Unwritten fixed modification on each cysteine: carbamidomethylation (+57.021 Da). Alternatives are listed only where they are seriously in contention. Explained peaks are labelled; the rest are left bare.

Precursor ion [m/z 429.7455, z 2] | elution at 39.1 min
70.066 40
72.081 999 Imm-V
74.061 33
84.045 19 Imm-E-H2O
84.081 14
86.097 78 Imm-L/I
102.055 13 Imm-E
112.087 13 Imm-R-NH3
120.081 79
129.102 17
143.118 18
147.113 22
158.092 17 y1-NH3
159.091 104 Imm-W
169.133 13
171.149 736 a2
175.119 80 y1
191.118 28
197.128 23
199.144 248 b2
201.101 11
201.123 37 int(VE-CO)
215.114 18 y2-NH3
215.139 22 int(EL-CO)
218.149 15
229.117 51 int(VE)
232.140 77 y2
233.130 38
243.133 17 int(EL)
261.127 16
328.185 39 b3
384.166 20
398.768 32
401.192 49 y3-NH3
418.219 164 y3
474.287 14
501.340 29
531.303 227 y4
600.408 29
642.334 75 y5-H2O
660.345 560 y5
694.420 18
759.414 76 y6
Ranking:
  VVELWGR | very strong
Modified residues: none
Formula: C40H63N11O10
Theoretical neutral mass: 857.4759 Da
Error: +0.6 ppm
Share of listed intensity explained: 88%
Cleavages seen: 6 of 6
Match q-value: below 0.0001
From protein: Pup--protein ligase (pafA, A0A9R0NZE2)
Residues: 302-308

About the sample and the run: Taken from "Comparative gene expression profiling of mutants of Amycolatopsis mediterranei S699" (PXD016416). The sample was taken from Amycolatopsis mediterranei S699. The digest was prepared with trypsin. Instrument | Q Exactive.